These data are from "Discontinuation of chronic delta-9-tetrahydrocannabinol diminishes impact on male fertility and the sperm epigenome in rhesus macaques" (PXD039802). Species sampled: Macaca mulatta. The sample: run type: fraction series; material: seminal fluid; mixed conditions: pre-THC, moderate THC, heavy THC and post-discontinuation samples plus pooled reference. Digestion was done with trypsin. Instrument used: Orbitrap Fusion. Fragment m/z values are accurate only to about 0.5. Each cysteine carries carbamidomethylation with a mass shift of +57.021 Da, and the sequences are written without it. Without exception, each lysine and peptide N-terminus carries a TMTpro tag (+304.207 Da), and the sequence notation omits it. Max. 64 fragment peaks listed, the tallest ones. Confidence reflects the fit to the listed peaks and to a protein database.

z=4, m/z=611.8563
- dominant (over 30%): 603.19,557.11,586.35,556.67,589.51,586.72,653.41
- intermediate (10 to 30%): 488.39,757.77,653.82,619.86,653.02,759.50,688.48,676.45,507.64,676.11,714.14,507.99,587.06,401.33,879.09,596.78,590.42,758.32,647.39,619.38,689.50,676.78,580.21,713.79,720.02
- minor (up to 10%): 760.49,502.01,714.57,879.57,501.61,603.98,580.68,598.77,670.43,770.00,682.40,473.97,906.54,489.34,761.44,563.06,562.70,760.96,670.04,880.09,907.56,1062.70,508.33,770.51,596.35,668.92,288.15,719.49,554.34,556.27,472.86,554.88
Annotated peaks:
288.15,y2
401.33,y3
488.39,y4
489.34,y4+i
554.88,y10^2
589.51,y5
590.42,y5+i
596.35,y11-H2O^2
668.92,b7^2
670.43,y6-H2O
688.48,y6
689.50,y6+i
719.49,b8^2
759.50,y7
760.49,y7+i
760.96,b9-H2O^2
770.00,b9^2
879.09,b11^2
906.54,y8
907.56,y8+i
Candidate: KEPSQGTTTFAVTSILR (prob. 99%)
Mods: only the fixed ones
Chemical formula: C96[13C]14H184N24[15N]4O33
Monoisotopic mass: 2443.3932 Da
Precursor mass error: +1.2 ppm
Bond coverage: 9 of 16